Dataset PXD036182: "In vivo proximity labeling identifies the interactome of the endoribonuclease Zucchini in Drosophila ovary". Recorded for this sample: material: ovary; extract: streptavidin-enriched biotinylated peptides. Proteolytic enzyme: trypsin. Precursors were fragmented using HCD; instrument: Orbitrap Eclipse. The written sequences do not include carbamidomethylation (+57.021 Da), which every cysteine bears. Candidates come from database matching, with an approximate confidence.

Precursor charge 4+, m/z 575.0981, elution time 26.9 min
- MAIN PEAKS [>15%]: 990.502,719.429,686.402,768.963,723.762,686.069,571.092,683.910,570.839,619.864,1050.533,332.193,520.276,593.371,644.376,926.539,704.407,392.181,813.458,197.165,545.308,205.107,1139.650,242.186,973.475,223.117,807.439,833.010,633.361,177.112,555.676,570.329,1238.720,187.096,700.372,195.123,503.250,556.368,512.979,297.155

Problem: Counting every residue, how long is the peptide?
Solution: Number of residues: 20.

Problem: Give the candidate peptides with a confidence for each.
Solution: KLYDIKVAKVNVLIRPDGQK - very high

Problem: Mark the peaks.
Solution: b2 at 242.186, y3 at 332.193, internal-LYD at 392.181, b4-NH3 at 503.250, y14 3+ at 512.979, b4 at 520.276, y15 3+ at 555.676, y10 2+ at 570.329, p-NH3 4+ at 570.839, p-NH3 4+ 13C at 571.092, y16 3+ at 593.371, y11 2+ at 619.864, b5 at 633.361, y12 2+ at 683.910, y18 3+ at 686.069, y18 3+ 13C at 686.402, y6 at 700.372, y13 2+ at 719.429, y19 3+ at 723.762, y14 2+ at 768.963, y7 at 813.458, y15 2+ at 833.010, y8 at 926.539, y10 at 1139.650, y11 at 1238.720